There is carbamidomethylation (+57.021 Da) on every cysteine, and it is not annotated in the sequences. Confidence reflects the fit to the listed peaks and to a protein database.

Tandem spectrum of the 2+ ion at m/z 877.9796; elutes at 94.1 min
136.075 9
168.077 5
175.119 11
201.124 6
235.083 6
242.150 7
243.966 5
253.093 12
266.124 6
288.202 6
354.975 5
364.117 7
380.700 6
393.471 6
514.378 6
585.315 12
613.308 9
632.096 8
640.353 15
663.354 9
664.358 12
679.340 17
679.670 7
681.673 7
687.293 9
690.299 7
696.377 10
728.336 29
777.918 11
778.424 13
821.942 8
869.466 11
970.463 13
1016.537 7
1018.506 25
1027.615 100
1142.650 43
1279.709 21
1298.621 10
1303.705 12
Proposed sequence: LSFQHDPETSVLILR
Confidence in the match: 0.99
Lower-ranked matches: none found
Molecular formula: C79H127N21O24
Bonds covered: 7 of 14
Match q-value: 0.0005
Neutral mass: 1753.945 Da
Fragment matches: 175.119 is y1, 201.124 is b2, 253.093 is internal-HD, 266.124 is internal-QH, 288.202 is y2, 514.378 is y4, 585.315 is a5, 613.308 is b5, 640.353 is y11^2, 728.336 is b6, 777.918 is y13^2, 778.424 is y13^2 isotope, 869.466 is prec-17^2, 1027.615 is y9, 1142.650 is y10, 1279.709 is y11

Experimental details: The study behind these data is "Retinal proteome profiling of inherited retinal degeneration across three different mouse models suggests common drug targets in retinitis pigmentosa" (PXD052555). Organism of origin: Mus musculus. Sample conditions: material: retina; genotype: Pde6b rd10 homozygous; health: retinitis pigmentosa model; time: postnatal day 38; setting: dark rearing to postnatal day 28, then cyclic light rearing for 9 days; sex: male. Digested with trypsin. MS instrument: Q Exactive | fragmentation: HCD.